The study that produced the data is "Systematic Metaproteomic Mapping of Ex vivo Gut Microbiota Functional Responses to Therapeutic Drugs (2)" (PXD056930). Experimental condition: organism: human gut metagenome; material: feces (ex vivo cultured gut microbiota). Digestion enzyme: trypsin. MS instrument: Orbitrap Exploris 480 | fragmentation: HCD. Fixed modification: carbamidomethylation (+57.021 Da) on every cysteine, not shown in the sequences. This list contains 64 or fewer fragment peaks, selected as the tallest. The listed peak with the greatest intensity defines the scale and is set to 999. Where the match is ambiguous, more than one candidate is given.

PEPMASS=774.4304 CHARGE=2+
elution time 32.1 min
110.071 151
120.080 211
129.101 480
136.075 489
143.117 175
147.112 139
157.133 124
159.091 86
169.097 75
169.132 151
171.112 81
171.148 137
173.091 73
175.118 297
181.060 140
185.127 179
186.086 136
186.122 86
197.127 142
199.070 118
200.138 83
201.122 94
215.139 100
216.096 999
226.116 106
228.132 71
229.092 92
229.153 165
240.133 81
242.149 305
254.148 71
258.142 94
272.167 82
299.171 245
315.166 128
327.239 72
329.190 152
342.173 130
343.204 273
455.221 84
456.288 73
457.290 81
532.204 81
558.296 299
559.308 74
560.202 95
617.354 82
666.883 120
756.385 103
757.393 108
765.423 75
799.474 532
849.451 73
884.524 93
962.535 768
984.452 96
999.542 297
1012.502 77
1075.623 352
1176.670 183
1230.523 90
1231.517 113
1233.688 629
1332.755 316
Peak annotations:
- 175.118: y1+ +R
- 272.167: y2+ +P
- 329.190: y3+ +G
- 457.290: y4+ +K
- 799.474: y8+
- 962.535: y9+ +Y
- 1075.623: y10+ +L
- 1176.670: y11+ +T
- 1233.688: y12+ +G
- 617.354: y12++
- 1332.755: y13+ +V
- 666.883: y13++
- 216.096: b2+ +SQ
- 315.166: b3+ +V
- 199.070: b2-NH3+
- 455.221: b5-H2O+
- 765.423: parent-H2O++
- 157.133: int. LA-CO
- 185.127: int. LA
- 186.122: int. KG
- 197.127: int. TL-H2O
- 200.138: int. AK
- 215.139: int. TL
- 228.132: int. QV
- 240.133: int. VGT-H2O
- 258.142: int. VGT
- 136.075: imm(Y)
What it could be: {"SQVGTLYGTLAKGPR": "secure, 99%"}
Cleavages seen: 10 of 14 | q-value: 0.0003 | Observed mass: 1546.846 Da | Order taken from the database: S1-Q2, G8-A11